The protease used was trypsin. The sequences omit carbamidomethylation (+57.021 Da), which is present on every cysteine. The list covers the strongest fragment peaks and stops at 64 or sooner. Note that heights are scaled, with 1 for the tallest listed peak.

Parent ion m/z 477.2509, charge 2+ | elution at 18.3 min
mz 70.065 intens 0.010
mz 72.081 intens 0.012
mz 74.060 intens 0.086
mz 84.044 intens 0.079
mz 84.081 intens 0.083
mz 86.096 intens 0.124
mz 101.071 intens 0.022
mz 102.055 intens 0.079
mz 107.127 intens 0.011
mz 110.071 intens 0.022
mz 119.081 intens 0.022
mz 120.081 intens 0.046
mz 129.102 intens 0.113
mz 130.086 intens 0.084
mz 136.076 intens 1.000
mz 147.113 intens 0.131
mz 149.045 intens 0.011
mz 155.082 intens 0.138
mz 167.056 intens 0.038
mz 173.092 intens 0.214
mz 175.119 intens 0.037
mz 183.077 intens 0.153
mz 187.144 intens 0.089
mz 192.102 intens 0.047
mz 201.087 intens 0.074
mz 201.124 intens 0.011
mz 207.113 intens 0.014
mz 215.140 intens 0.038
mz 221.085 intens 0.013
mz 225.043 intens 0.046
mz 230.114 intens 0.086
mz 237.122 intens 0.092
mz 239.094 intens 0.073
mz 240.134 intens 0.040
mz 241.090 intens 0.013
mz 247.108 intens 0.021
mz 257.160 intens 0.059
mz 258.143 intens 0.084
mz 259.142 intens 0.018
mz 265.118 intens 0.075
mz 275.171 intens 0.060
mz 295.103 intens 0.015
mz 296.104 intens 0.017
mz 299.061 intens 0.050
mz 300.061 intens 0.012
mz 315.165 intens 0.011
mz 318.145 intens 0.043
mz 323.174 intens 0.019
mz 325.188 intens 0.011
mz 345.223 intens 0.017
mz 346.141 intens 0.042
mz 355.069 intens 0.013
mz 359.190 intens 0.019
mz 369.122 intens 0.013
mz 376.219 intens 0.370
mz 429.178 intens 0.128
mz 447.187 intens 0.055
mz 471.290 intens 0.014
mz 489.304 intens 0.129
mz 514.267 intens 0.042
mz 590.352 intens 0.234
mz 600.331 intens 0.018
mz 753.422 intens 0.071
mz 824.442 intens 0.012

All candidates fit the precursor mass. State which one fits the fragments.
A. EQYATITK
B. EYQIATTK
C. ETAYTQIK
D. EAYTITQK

D
Count of matched b and y ions: 2 for A, 2 for B, 3 for C and 6 for D.

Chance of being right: 99%
Marked peaks: 74.060 -> imm. T; 84.044 -> imm. E-H2O; 84.081 -> imm. K-NH3; 86.096 -> imm. L/I; 101.071 -> imm. Q; 102.055 -> a1; 129.102 -> y1-H2O; 130.086 -> y1-NH3; 136.076 -> imm. Y; 147.113 -> y1; 173.092 -> a2; 183.077 -> b2-H2O; 187.144 -> int. TI-CO; 201.087 -> b2; 215.140 -> int. TI; 230.114 -> int. TQ; 237.122 -> int. YT-CO; 247.108 -> int. YT-H2O; 257.160 -> y2-H2O; 258.143 -> y2-NH3; 265.118 -> int. YT; 275.171 -> y2; 346.141 -> b3-H2O; 359.190 -> y3-NH3; 376.219 -> y3; 447.187 -> b4-H2O; 471.290 -> y4-H2O; 489.304 -> y4; 590.352 -> y5